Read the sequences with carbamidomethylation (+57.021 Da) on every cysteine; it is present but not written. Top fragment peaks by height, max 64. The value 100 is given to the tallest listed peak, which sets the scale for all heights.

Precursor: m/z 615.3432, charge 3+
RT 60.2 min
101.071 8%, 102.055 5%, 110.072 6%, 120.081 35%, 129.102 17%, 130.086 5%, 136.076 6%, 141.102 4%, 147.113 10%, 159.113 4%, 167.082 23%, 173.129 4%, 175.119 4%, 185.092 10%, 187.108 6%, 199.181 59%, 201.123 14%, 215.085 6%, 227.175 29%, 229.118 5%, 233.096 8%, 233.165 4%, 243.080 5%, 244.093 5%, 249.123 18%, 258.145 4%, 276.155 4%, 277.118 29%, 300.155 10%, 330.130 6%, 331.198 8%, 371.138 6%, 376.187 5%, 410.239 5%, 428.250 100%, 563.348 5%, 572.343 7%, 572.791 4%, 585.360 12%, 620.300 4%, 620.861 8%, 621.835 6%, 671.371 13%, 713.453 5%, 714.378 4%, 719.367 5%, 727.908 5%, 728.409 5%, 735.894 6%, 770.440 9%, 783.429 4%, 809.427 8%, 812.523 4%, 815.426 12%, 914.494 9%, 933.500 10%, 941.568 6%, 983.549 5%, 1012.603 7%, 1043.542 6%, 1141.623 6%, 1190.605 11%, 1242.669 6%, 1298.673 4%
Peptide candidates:
  LLFEVTSANVVKDPPSK	99%
Modified residues: none
Elemental formula: C84H138N20O26
Calculated monoisotopic mass: 1843.0091 Da
Matched intensity: 65%
Bonds covered: 10 of 16
From protein: Sorting nexin-21 (SNX21, Q969T3)
Location: 131-147
Measured neutral mass: 1843.008 Da
Fragment annotation:
- y4, 428.250
- a2, 199.181
- immonium F, 120.081
- b2, 227.175
- FE internal, 277.118
- PS-H2O internal, 167.082
- FE-CO internal, 249.123
- y1-H2O, 129.102
- VT internal, 201.123
- y6, 671.371
- y1, 147.113
- PS internal, 185.092
- y7, 770.440
- y3, 331.198
- y15 2+, 809.427
- y12 2+, 621.835
- y11, 1141.623
- y14 2+, 735.894
- y12, 1242.669
- EV internal, 229.118
- y1-NH3, 130.086
- FEV internal, 376.187
- y9, 983.549
- immonium E, 102.055
- y4-H2O, 410.239
- VT-CO internal, 173.129

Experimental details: The sample is from Homo sapiens. Conditions of this sample: material: bladder tissue; method: LC-MS/MS, Q Exactive HF. For digestion, trypsin was used. Fragmentation = HCD.